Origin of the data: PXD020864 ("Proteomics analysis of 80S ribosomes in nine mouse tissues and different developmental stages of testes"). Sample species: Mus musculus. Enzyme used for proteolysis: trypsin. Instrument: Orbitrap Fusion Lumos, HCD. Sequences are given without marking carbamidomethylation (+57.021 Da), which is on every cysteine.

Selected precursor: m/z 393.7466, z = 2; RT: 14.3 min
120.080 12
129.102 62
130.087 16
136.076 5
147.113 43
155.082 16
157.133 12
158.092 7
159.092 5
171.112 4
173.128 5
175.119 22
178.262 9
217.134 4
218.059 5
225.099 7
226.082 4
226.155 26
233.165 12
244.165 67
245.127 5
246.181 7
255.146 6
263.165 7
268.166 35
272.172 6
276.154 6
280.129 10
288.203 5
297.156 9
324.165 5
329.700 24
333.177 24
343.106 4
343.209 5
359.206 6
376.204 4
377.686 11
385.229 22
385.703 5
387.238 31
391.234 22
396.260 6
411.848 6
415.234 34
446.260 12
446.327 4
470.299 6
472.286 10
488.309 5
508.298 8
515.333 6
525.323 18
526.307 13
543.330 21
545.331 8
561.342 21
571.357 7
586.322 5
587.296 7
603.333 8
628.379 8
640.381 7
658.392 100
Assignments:
147.113 → y1 +K
244.165 → y2 +P
391.234 → y3 +F
561.342 → y5 +GI
658.392 → y6 +P
329.700 → y6^2
226.155 → b2 +KP
396.260 → b4 +GI
543.330 → b5 +F
640.381 → b6 +P
129.102 → y1-18
130.087 → y1-17
525.323 → b5-18
526.307 → b5-17
263.165 → b5-18^2
515.333 → a5
155.082 → int PG
171.112 → int GI
217.134 → int FP-28
245.127 → int FP
268.166 → int PGI
415.234 → int PGIF
120.080 → F immonium
Top hit: KPGIFPK (prob. 0.98)
Modifications: none | Chemical formula: C39H63N9O8 | Theoretical neutral mass: 785.4800 Da | Precursor mass error: -1.7 ppm | Bond coverage: 5 of 6 | Measured neutral mass: 785.479 Da | Order not fixed by the main ion series: G3-I4